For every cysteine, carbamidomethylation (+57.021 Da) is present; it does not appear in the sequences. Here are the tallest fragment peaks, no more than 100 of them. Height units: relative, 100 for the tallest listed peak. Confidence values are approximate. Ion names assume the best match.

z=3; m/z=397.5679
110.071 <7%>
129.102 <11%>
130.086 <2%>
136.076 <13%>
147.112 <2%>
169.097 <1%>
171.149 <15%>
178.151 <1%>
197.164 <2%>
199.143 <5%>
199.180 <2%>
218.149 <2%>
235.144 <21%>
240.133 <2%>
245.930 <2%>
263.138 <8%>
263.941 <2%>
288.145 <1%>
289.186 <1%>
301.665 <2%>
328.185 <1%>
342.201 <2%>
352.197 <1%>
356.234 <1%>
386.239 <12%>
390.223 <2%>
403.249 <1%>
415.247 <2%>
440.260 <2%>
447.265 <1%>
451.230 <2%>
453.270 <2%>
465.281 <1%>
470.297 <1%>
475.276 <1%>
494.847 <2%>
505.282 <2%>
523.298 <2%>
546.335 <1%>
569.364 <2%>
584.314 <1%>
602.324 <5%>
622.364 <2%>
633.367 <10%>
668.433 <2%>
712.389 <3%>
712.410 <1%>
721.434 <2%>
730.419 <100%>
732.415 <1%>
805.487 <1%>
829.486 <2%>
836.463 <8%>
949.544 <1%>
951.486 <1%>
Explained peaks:
ion	m/z
y1 +K	147.112
y4 +RGS	447.265
y5 +V	546.335
y6 +S	633.367
y7 +P	730.419
y8 +V	829.486
y8 2+	415.247
b2 +VV	199.143
y1-H2O	129.102
y1-NH3	130.086
y7-H2O	712.410
a2	171.149
int(VY-CO)	235.144
int(VY)	263.138
int(PSVR)	440.260
int(PSVRGS)	584.314
imm. Y	136.076
Matches:
1. VVYVPSVRGSK (0.99)
PTMs: none; Calculated mass: 1189.6819 Da; Error: -0.0 ppm; Bonds covered: 7 of 10; Measured neutral mass: 1189.682 Da
Likely interfering peptide: KLLDVVHPAAK (3+), giving y2 218.149, y3 289.186, y4 386.239, b4 470.297, y5 523.298, b5 569.364, y6 622.364, b6 668.433, y7 721.434, b7 805.487, y8 836.463, y9 949.544

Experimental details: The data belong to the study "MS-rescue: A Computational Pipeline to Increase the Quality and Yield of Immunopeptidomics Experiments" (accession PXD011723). Sample from Homo sapiens. Prep note: protease digestion skipped. Instrument = Orbitrap Fusion Lumos.